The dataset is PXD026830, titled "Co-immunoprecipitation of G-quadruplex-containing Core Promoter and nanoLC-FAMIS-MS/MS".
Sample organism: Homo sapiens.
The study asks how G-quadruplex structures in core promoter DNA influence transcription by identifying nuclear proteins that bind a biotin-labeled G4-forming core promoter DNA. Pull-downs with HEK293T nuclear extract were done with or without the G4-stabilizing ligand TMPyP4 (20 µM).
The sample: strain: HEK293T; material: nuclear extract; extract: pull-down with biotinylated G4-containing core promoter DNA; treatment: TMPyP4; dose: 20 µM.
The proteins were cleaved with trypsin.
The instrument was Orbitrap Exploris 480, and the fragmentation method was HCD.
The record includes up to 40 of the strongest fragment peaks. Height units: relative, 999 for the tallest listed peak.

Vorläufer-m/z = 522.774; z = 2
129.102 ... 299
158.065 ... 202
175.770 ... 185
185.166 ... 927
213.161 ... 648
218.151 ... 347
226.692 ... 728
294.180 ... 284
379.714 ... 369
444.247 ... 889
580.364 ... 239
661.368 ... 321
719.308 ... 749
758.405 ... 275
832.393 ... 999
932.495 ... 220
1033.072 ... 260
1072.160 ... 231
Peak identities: y7 = 832.393; a2 = 185.166; y4 = 444.247; y6 = 719.308; b2 = 213.161; y2 = 218.151; y1-H2O = 129.102
Peptide call: VLLC[Carbamidomethyl]DPEAK
Match confidence: 0.99
Mods: carbamidomethylation on C4 | Monoisotopic mass: 1043.5321 Da | Bond coverage: 4 of 8 | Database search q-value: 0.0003 | Protein's organism: Homo sapiens | Precursor neutral mass: 1043.533 Da | Order taken from the database: V1-L2, C4-D5, P6-E7, A8-K9